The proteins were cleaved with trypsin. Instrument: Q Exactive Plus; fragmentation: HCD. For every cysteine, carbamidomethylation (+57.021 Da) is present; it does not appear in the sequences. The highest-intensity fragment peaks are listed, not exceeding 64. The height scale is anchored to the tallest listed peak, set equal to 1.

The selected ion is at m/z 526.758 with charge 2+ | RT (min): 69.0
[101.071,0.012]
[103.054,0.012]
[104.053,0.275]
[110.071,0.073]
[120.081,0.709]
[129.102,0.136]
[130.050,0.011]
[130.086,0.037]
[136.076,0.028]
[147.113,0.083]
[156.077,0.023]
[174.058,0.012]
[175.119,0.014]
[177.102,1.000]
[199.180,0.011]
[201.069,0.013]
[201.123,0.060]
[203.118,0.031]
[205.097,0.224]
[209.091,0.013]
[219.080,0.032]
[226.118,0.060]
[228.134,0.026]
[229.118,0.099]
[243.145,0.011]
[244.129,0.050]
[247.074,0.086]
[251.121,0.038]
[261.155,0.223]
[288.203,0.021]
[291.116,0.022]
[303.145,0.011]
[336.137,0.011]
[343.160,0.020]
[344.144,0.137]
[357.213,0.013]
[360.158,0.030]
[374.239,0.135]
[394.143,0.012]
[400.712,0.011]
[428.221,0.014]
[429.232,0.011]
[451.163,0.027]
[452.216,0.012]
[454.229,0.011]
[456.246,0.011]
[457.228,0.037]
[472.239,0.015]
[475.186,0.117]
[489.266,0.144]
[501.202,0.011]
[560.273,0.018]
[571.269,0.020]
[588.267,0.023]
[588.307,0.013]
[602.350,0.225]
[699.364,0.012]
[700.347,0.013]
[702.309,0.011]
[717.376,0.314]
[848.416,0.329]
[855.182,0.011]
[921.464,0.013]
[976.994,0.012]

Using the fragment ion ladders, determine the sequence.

With a charge of 2+, the precursor at m/z 526.758 amounts to 1051.501 Da as a neutral molecule.

From a start of water plus a proton (19.018), the y ions read from the C-terminal end:
y1 147.113: +128.095 = K
y2 261.155: +114.042 = N
y3 374.239: +113.084 = L/I
y4 489.266: +115.027 = D
y5 602.350: +113.084 = L/I
y6 717.376: +115.026 = D
y7 848.416: +131.040 = M
Going from the last y ion to the whole peptide (MH+): 204.09 = a gap, perhaps F + G

b series, read from the N-terminus, starting from a proton (1.007):
b2 205.097: +204.090 = a gap, perhaps F + G
b3 336.137: +131.040 = M
b4 451.163: +115.026 = D

Putting the steps together: [204.090 Da]MDLDLNK. This is not a full sequence. I and L are not distinguished.

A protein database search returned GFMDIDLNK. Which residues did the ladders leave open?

GF accounts for the 204.090 gap (calc. 204.090).
Total: 1051.501 Da calculated, 1051.501 Da from the precursor.

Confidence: near certain
Ion assignments:
147.11,y1
261.16,y2
374.24,y3
489.27,y4
602.35,y5
717.38,y6
848.42,y7
205.10,b2
336.14,b3
451.16,b4
129.10,y1-H2O
130.09,y1-NH3
243.15,y2-H2O
244.13,y2-NH3
357.21,y3-NH3
472.24,y4-NH3
699.36,y6-H2O
700.35,y6-NH3
177.10,a2
201.12,DI-CO internal
219.08,MD-CO internal
228.13,LN internal
229.12,DI internal
247.07,MD internal
343.16,DLN internal
344.14,DID internal
360.16,MDI internal
394.14,FMD internal
456.25,IDLN internal
457.23,DIDL internal
475.19,MDID internal
104.05,immonium M
120.08,immonium F